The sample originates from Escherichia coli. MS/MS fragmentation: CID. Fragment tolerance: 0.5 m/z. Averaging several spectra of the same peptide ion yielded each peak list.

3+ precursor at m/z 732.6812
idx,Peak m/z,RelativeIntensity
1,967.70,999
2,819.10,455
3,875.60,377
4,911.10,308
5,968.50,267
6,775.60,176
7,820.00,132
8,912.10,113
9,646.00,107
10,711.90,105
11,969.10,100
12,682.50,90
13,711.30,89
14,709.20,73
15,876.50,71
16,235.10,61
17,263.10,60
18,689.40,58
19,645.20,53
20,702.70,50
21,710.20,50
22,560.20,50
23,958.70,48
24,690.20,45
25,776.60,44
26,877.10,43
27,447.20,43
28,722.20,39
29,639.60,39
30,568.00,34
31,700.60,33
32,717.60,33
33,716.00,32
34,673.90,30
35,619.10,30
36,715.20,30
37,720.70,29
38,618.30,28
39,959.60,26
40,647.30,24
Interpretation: YVLALSWQTGFC[Carbamidomethyl]QSQHDR
Conf.: probable, 90%
PTMs: carbamidomethylation on C12 | Elemental formula: C97H142N28O29S | Explained intensity: 59% | From protein: Ribonuclease I (rna, P21338) | Organism: Escherichia coli | Order not fixed by the main ion series: Y1-V2, G10-R18
Assignments: 568.00 -> y9++, 618.30 -> y10++, 682.50 -> y11++, 775.60 -> y12++, 819.10 -> y13++, 875.60 -> y14++, 911.10 -> y15++, 967.70 -> y16++, 263.10 -> b2+, 447.20 -> b4+, 647.30 -> b6+, 235.10 -> a2+